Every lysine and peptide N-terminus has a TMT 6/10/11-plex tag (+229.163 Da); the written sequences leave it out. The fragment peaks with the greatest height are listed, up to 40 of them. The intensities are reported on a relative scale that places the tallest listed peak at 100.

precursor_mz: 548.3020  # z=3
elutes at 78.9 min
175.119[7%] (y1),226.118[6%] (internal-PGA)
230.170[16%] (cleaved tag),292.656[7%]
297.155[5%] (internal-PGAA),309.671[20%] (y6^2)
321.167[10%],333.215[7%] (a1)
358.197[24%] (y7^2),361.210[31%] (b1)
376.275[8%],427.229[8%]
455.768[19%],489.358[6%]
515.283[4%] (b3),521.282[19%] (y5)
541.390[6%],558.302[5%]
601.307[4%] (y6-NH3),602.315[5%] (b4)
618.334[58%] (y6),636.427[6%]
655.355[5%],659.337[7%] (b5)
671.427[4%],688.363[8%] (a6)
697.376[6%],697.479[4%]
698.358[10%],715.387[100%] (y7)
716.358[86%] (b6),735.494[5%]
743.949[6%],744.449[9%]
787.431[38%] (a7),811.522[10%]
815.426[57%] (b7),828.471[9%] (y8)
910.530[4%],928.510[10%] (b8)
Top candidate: MPGSGGVLPPGAAFR 0.99
Mods: only the fixed ones
Error: -1.3 ppm
Matched intensity: 79%
Cleavages seen: 10 of 14
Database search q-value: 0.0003
Protein match: RH49330p (Sccpdh2, Q9VG81)
Organism: Drosophila melanogaster
Neutral mass: 1641.884 Da
Order not shown by the fragments: P2-G3, G11-F14

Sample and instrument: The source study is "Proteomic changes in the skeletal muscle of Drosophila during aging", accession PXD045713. Sample species: Drosophila melanogaster. Recorded for this sample: run type: fraction series; strain: w1118; material: thorax (skeletal muscle), male; mixed conditions: age 1 week and 8 weeks; fraction: 4. Digestion protease: trypsin. Acquired on Orbitrap Fusion with HCD.